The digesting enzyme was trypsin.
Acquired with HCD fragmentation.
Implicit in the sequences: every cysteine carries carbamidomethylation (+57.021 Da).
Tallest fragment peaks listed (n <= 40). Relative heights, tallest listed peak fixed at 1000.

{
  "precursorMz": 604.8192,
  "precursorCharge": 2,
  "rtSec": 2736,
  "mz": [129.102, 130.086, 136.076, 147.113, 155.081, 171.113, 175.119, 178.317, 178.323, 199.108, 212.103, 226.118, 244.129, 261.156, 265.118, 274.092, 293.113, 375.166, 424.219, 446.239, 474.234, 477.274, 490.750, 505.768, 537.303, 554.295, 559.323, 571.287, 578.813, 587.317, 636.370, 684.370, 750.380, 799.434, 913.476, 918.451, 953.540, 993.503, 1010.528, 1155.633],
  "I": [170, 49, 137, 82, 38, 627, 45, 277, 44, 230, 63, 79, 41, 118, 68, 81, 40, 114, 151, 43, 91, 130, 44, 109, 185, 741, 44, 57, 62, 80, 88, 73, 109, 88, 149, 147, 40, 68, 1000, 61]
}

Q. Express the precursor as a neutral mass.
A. First m/z − 1.00728, then × 2: 1207.624 Da.

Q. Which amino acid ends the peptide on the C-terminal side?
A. Residue: lysine (K).

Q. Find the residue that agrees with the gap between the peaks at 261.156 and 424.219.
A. Gap 163.063: tyrosine (Y), residue mass 163.063.

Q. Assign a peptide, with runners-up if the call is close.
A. TPPNYVLYNK
Conf.: near certain
Other possibilities: none

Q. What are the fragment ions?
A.
y1-H2O 129.102
y1-NH3 130.086
imm Y 136.076
y1 147.113
a2 171.113
b2 199.108
int(PN) 212.103
y2-NH3 244.129
y2 261.156
int(PNY) 375.166
y3 424.219
int(PNYV) 474.234
y8(2+) 505.768
y4 537.303
y9(2+) 554.295
int(PPNYV) 571.287
int(PNYVL) 587.317
y5 636.370
int(PPNYVL) 684.370
int(PNYVLY) 750.380
y6 799.434
y7 913.476
y8-NH3 993.503
y8 1010.528

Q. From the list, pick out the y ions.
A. y1, y2, y3, y4, y5, y6, y7, y8 and y9.

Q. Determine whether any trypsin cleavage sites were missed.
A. No missed sites.

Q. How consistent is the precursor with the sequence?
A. The error is +0.1 ppm relative to the theoretical m/z of 604.8191.